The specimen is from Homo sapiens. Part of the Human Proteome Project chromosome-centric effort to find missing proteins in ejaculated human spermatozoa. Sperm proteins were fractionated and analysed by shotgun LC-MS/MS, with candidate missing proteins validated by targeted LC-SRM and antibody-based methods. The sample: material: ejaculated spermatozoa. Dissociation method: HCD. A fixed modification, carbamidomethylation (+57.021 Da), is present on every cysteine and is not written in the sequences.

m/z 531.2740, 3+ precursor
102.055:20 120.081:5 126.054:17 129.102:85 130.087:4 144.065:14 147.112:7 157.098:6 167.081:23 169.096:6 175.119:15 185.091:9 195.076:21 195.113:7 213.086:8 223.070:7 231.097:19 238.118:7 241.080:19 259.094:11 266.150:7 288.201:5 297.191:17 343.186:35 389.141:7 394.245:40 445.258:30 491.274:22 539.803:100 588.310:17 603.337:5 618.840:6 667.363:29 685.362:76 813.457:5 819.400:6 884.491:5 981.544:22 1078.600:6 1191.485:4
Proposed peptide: [+43.0058]-QSPSAPPAKPPSTQR
Assignment confidence: fairly confident
Mods: carbamylation on the N-terminus
Chemical formula: C67H110N22O23
Calculated monoisotopic mass: 1590.8114 Da
Mass error: -7.1 ppm
Source protein: A-kinase anchor protein 4 (AKAP4, Q5JQC9)
Position in protein: 189-203
Neutral mass: 1590.800 Da
Order not shown by the fragments: Q1-S2, S4-A5, P11-Q14
Ions assigned:
102.055 20 none
120.081 5 none
126.054 17 none
129.102 85 none
130.087 4 none
144.065 14 none
147.112 7 none
157.098 6 int(SP-CO)
167.081 23 int(SP-H2O)
169.096 6 int(AP)
175.119 15 y1
185.091 9 int(SP)
195.076 21 none
195.113 7 int(PP)
213.086 8 none
223.070 7 none
231.097 19 none
238.118 7 none
241.080 19 none
259.094 11 none
266.150 7 int(APP)
288.201 5 none
297.191 17 int(PAK)
343.186 35 y6^2
389.141 7 none
394.245 40 int(PPAK)
445.258 30 none
491.274 22 y9^2
539.803 100 y10^2
588.310 17 y5
603.337 5 none
618.840 6 y12^2
667.363 29 y13^2
685.362 76 y6
813.457 5 y7
819.400 6 none
884.491 5 y8
981.544 22 y9
1078.600 6 y10
1191.485 4 none